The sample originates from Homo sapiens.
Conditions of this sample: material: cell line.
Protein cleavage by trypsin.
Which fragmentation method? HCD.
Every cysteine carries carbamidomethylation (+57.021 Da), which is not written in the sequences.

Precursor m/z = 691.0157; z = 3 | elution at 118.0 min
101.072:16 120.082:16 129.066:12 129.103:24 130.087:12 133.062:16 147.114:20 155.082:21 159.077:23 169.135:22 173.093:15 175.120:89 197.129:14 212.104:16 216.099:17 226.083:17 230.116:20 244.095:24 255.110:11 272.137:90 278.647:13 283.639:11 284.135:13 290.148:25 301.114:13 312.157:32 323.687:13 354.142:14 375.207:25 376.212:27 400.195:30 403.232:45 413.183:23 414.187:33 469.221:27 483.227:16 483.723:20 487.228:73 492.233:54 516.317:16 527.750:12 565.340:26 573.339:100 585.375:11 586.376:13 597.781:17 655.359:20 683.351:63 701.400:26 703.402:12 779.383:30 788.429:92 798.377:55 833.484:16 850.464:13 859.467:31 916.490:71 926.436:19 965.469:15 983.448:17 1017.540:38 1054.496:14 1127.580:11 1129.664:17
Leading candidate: RN[+0.9840]QSPVDQGATGASQGLLDR (confidence 0.98)
Precursor mass error: +7.8 ppm; Species: Homo sapiens; Order not fixed by the main ion series: R1-N2, P5-V6
Assignments:
101.072: Q immonium
129.066: int GA
155.082: int AT-H2O
159.077: int TG
169.135: int PV-CO
173.093: int AT
175.120: y1
197.129: int PV
212.104: int GAT-H2O
216.099: int QS
230.116: int GAT
244.095: int N[+0.9840]Q
255.110: b2-NH3
272.137: b2
283.639: b5-H2O^2+
290.148: y2
301.114: int DQG
312.157: int PVD
400.195: b3
403.232: y3
469.221: b4-H2O
483.227: b9-H2O^2+
483.723: b9-NH3^2+
487.228: b4
492.233: b9^2+
516.317: y4
527.750: b10^2+
573.339: y5
597.781: b12-H2O^2+
655.359: a6
683.351: b6
701.400: y6
788.429: y7
798.377: b7
859.467: y8
916.490: y9
926.436: b8
1017.540: y10
1054.496: b10
1127.580: y12-H2O